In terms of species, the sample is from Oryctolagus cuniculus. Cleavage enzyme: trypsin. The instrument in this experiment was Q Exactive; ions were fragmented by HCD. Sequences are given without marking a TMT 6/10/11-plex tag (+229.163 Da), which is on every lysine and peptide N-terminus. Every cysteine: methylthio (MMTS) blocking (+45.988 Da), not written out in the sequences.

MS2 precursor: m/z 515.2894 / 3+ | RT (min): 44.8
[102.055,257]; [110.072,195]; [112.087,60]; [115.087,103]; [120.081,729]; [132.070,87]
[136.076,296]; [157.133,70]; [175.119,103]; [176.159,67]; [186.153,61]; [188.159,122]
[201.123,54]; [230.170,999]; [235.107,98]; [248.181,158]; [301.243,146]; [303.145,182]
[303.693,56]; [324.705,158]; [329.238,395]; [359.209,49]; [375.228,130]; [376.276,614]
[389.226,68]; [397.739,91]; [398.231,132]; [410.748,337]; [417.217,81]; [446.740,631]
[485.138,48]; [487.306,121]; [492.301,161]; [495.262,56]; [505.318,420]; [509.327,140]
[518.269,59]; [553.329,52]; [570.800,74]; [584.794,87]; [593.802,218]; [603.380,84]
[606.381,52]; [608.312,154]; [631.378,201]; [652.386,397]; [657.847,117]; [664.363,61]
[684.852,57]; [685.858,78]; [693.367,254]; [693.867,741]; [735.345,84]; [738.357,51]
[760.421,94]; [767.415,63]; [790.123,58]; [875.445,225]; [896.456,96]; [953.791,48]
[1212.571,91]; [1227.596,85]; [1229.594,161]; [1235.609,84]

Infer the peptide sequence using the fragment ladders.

The precursor at m/z 515.2894, charge 3+, has a neutral mass of 1542.846 Da.

y series, read from the C-terminus, beginning at water plus a proton (19.018):
y1 376.276: +357.258 = K(+229.16)
y2 505.318: +129.042 = E
y3 652.386: +147.068 = F
y4 767.415: +115.029 = D
y5 896.456: +129.041 = E
The gap from the last y ion to the whole peptide (MH+) is 647.40, which corresponds to a gap, not read here

b series (read from the N-terminus; start 1.007, a proton):
b1 329.238: +328.231 = V with the terminal +229.16
b2 492.301: +163.063 = Y

Given the precursor mass, the b ion at 492.301 and the y ion at 896.456 break bonds that are 156.10 apart: R

matched_peptide = VYREDFEK; calculated_mass = 1542.845 Da.

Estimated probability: 99%
Labelled peaks: 376.276 is y1 +K, 505.318 is y2 +E, 652.386 is y3 +F, 767.415 is y4 +D, 896.456 is y5 +E, 608.312 is y7++ +YR, 329.238 is b1 +V, 492.301 is b2 +Y, 324.705 is b3++ +R, 389.226 is b4++ +E, 446.740 is b5++ +D, 584.794 is b7++ +FE, 487.306 is y2-H2O, 518.269 is y6-NH3++, 631.378 is b3-NH3, 760.421 is b4-NH3, 875.445 is b5-NH3, 301.243 is a1, 102.055 is immonium E, 112.087 is immonium R-NH3, 120.081 is immonium F, 136.076 is immonium Y, 230.170 is tag ion